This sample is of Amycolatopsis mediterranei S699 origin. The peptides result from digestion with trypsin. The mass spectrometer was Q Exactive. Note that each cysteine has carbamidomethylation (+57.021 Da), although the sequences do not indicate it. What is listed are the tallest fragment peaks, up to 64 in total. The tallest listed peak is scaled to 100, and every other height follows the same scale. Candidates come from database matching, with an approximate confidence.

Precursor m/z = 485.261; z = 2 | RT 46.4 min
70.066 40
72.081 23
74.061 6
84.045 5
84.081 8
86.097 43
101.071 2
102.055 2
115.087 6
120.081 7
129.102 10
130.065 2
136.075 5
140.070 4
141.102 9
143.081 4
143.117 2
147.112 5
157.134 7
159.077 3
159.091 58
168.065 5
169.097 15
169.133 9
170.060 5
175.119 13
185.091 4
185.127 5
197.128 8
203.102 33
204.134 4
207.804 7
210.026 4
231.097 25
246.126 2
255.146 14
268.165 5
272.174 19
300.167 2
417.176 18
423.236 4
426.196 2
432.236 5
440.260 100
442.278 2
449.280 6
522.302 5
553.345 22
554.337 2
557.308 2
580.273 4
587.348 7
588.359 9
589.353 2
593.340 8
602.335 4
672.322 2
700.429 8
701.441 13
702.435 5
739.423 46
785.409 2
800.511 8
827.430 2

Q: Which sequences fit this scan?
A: TEWLPAPR (99%)

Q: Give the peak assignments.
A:
immonium P 70.066
a1 74.061
immonium E-18 84.045
immonium L/I 86.097
immonium E 102.055
internal-PA-28 141.102
immonium W 159.091
internal-PA 169.097
y1 175.119
a2 203.102
b2 231.097
y2-17 255.146
y2 272.174
internal-WL 300.167
b3 417.176
y4-17 423.236
y4 440.260
y5 553.345
y6 739.423

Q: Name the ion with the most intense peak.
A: m/z 440.260 = y4; the last 4 residues (PAPR), charge 1+.

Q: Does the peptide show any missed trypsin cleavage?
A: No missed sites.

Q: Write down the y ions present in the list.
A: y1, y2, y4, y5 and y6.